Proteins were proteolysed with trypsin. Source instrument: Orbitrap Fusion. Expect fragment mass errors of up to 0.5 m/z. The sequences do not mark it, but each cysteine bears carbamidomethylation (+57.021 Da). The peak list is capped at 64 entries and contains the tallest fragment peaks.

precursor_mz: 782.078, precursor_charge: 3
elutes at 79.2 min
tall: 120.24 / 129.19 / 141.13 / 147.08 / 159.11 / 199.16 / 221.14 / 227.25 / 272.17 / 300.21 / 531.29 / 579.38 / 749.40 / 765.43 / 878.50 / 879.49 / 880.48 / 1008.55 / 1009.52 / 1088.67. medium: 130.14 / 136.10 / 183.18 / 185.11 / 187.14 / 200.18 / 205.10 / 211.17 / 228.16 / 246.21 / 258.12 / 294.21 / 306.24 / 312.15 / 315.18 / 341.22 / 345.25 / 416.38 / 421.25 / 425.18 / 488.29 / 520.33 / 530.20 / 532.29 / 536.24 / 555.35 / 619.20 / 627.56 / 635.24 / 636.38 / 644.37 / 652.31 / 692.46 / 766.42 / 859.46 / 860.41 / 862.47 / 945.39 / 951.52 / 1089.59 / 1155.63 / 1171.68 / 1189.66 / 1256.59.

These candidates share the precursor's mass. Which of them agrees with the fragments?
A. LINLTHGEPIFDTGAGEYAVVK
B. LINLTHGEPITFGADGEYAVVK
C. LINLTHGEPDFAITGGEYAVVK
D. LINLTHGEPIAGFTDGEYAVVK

B, that is, LINLTHGEPITFGADGEYAVVK. How many b and y ions does each candidate match? 15 for A, 20 for B, 15 for C and 16 for D.

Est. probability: 99%
Labelled peaks:
mz,ion
147.08,y1
246.21,y2
345.25,y3
416.38,y4
579.38,y5
765.43,y7
880.48,y8
951.52,y9
1008.55,y10
1155.63,y11
1256.59,y12
227.25,b2
341.22,b3
555.35,b5
692.46,b6
749.40,b7
878.50,b8
488.29,b9(2+)
1088.67,b10
1189.66,b11
129.19,y1-H2O
862.47,y8-H2O
1171.68,b11-H2O
199.16,a2
120.24,imm. F
136.10,imm. Y
766.42,y7 isotope
879.49,b8 isotope
1009.52,y10 isotope
1089.59,b10 isotope